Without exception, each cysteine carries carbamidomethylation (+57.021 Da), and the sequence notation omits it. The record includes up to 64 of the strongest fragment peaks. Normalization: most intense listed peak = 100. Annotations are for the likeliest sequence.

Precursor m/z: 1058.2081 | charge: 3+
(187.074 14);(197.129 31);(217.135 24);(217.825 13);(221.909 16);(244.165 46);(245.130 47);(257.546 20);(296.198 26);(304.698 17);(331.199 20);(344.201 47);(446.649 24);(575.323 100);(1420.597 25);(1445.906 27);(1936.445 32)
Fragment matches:
ion	m/z
y(5)	575.323
b(3)	344.201
b(2)	245.130
y(2)	244.165
internal PV	197.129
internal VPV	296.198
a(2)	217.135
y(3)	331.199
Leading candidate: MLVLDPVPVVIEDADEFDGTEITVPFSPK - toss-up, 60%
Neutral mass: 3171.602 Da

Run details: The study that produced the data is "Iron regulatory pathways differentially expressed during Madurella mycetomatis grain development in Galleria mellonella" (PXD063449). Organism of origin: Madurella mycetomatis. Experimental condition: strain: MM55; material: mycelia; treatment: iron limitation; time: 7 days; medium: iron-deplete yeast nitrogen base with glucose and glutamine, pH 6.5; extract: SDS lysate, FASP tryptic digest. Proteolytic enzyme: trypsin. These are HCD spectra acquired on Q Exactive.